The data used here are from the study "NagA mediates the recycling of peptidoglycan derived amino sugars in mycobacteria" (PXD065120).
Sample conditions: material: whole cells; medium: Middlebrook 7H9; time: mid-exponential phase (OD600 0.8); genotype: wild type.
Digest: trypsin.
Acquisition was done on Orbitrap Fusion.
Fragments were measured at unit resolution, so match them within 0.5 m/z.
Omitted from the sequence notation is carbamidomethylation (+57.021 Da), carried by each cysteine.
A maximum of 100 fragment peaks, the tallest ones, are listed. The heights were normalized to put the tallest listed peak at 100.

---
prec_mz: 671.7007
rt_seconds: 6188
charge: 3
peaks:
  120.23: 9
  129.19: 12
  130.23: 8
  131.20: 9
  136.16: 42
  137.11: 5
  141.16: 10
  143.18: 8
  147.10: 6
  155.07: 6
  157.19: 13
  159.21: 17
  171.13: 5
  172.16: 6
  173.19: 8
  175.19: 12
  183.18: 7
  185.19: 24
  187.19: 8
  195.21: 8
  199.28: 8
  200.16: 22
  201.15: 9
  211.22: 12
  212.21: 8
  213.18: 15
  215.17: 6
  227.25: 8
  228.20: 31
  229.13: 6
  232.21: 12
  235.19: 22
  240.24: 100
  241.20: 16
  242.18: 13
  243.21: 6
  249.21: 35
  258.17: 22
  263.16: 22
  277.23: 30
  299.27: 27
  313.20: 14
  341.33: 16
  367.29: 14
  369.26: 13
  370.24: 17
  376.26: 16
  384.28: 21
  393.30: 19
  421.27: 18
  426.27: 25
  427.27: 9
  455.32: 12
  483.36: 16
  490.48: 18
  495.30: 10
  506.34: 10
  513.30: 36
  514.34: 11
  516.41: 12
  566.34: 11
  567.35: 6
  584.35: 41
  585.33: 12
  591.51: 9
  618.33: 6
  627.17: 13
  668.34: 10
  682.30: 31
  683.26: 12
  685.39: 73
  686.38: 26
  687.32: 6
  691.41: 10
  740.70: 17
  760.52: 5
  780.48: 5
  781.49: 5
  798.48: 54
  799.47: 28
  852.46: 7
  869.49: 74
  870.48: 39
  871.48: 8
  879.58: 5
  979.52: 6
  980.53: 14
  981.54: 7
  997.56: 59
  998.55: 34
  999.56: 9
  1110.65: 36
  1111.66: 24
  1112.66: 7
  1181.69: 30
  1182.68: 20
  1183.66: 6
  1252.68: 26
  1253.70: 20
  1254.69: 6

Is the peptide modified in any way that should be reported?
No, none to report.

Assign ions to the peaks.
131.20: a2 | 136.16: Y immonium | 157.19: y1-H2O | 159.21: b2 | 175.19: y1 | 185.19: y3++ | 215.17: y2-NH3 | 232.21: y2 | 240.24: b3-H2O | 258.17: b3 | 369.26: y3 | 393.30: a4 | 421.27: b4 | 426.27: y4 | 427.27: y4 isotope | 490.48: y10-H2O++ | 495.30: y5-H2O | 506.34: a5 | 513.30: y5 | 514.34: y5 isotope | 516.41: b5-H2O | 566.34: y6-H2O | 584.35: y6 | 585.33: y6 isotope | 591.51: y12++ | 627.17: y13++ | 668.34: y7-NH3 | 685.39: y7 | 686.38: y7 isotope | 740.70: y15++ | 780.48: y8-H2O | 781.49: y8-NH3 | 798.48: y8 | 799.47: y8 isotope | 852.46: y9-NH3 | 869.49: y9 | 870.48: y9 isotope | 979.52: y10-H2O | 980.53: y10-NH3 | 981.54: y10-NH3 isotope | 997.56: y10 | 998.55: y10 isotope | 1110.65: y11 | 1111.66: y11 isotope | 1181.69: y12 | 1182.68: y12 isotope | 1252.68: y13 | 1253.70: y13 isotope

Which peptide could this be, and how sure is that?
GTVYIVQAALQALTASGHGR (prob. 99%)

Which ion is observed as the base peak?
It is b3-H2O at m/z 240.24: the first 3 residues (GTV), charge 1+ after loss of water.